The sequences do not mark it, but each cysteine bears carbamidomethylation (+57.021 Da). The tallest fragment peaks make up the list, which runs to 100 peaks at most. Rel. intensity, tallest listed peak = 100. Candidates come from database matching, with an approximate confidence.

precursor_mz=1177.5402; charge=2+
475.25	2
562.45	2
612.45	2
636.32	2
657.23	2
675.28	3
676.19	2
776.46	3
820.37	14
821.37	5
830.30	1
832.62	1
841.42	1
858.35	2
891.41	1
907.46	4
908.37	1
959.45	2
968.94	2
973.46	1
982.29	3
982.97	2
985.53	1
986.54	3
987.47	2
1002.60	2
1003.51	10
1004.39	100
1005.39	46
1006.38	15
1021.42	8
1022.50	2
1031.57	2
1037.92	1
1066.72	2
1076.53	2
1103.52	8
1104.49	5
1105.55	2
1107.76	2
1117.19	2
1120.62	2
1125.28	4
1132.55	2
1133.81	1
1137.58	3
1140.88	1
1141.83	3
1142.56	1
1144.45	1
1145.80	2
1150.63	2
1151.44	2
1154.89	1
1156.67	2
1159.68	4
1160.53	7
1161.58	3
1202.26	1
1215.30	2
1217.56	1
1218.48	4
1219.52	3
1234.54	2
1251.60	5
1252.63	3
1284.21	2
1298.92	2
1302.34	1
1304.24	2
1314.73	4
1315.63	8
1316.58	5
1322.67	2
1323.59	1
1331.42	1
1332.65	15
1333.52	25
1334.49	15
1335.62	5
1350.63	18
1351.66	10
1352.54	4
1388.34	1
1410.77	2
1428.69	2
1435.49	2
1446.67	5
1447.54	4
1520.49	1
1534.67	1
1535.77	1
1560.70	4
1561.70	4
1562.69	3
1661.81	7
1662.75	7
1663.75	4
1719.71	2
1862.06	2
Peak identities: 636.32 y4; 820.37 y6 +PS; 907.46 y7 +S; 1004.39 y8 +P; 1103.52 y9 +V; 1218.48 y10 +D; 1333.52 y11 +D; 1446.67 y12 +I; 1560.70 y13 +N; 1661.81 y14 +T; 1021.42 b9; 1251.60 b11 +DD; 1350.63 b12 +V; 1315.63 y11-H2O; 675.28 b6-H2O; 776.46 b7-H2O; 1003.51 b9-H2O; 1234.54 b11-NH3; 1332.65 b12-H2O; 676.19 b6-H2O 13C; 821.37 y6 13C; 1005.39 y8 13C; 1022.50 b9 13C; 1104.49 y9 13C; 1219.52 y10 13C; 1252.63 b11 13C; 1334.49 y11 13C; 1351.66 b12 13C; 1447.54 y12 13C; 1561.70 y13 13C; 1662.75 y14 13C
Top hit: EYVTSITNIDDVPSPSCWDR - strong
PTMs: only the fixed ones; Theoretical neutral mass: 2353.0532 Da; Error: +5.4 ppm; Intensity explained: 69%; Bonds covered: 10 of 19; Source protein: Monocarboxylate transporter 9 (CGI_10018850, K1R2K5); Taxon: Magallana gigas

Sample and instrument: The specimen is from Magallana gigas. The sample: material: gill mitochondria; extract: phosphoprotein-enriched mitochondrial proteins. The enzyme used for digestion was trypsin. Fragment tolerance: 0.5 m/z.